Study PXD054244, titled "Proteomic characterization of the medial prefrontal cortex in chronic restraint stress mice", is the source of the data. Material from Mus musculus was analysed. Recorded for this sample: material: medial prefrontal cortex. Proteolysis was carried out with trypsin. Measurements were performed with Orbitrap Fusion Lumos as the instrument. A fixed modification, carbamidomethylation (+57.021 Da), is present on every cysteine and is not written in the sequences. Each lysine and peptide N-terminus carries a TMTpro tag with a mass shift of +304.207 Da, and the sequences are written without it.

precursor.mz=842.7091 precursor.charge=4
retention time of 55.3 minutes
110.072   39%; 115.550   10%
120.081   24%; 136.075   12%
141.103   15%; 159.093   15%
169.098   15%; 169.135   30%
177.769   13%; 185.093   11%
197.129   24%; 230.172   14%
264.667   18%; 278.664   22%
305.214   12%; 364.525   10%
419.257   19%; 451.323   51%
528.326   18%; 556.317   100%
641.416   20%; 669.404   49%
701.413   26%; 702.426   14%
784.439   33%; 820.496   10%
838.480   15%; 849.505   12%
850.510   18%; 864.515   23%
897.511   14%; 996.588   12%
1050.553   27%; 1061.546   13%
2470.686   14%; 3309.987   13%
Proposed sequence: NHIPVLSPALTDGSLGDMIFFHSYK
Probability correct: 90%
Could also be: nothing close
Modified residues: only the fixed ones
Formula: C143[13C]14H241N33[15N]4O42S
Calculated mass: 3366.7932 Da
Precursor mass error: +4.2 ppm
Cleavages seen: 6 of 24
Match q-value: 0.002
Measured neutral mass: 3366.807 Da
Ions assigned: imm H 110.072, imm F 120.081, imm Y 136.075, internal-PA-CO 141.103, internal-PA 169.098, internal-PV-CO 169.135, internal-SP 185.093, internal-PV 197.129, b2^2 278.664, tag ion 305.214, b1 419.257, y1 451.323, a2 528.326, b2 556.317, a3 641.416, b3 669.404, y3 701.413, y4 838.480